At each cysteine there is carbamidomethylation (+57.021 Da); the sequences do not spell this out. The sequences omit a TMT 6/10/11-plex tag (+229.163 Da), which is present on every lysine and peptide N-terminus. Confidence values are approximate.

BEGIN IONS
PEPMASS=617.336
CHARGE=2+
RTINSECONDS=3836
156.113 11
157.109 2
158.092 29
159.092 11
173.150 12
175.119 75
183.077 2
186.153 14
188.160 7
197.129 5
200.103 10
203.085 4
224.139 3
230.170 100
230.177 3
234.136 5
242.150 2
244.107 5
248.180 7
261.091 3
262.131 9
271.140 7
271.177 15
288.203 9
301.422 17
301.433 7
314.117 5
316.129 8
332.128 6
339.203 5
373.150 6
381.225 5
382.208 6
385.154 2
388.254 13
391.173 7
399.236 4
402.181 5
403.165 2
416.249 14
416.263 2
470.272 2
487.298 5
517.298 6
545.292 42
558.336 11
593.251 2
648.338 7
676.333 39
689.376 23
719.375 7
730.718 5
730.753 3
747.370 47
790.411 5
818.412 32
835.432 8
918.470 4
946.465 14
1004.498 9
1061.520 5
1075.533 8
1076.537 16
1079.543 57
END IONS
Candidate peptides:
  WEMAAQLR: very strong, 99%
Molecular formula: C52[13C]4H89N14[15N]O14S | Monoisotopic mass: 1232.6539 Da | Intensity explained: 69% | Bond coverage: 7 of 7 | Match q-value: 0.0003 | Species: Mus musculus | Measured neutral mass: 1232.657 Da
Peaks accounted for: y1-H2O (157.11); y1-NH3 (158.09); imm W (159.09); y1 (175.12); AQ internal (200.10); MA internal (203.09); whole tag (230.17); QL internal (242.15); EM internal (261.09); AAQ internal (271.14); y2-NH3 (271.18); y2 (288.20); EMA-H2O internal (314.12); EMA internal (332.13); a1 (388.25); y3-NH3 (399.24); MAAQ internal (402.18); EMAA internal (403.17); b1 (416.25); y3 (416.26); y4-NH3 (470.27); y4 (487.30); a2 (517.30); b2 (545.29); y5 (558.34); a3 (648.34); b3 (676.33); y6 (689.38); a4 (719.38); b4 (747.37); a5 (790.41); b5 (818.41); a6 (918.47); b6 (946.47)

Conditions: This sample is of Mus musculus origin. Recorded for this sample: run type: fraction series; material: hippocampus; time: 12 months of age; extract: RIPA-insoluble fraction (8 M urea, 2% SDS); tmt mix: wild type and N40K transgenic; fraction: 15. The digest was prepared with trypsin. For these measurements the instrument was Q Exactive HF and fragmentation was done by HCD.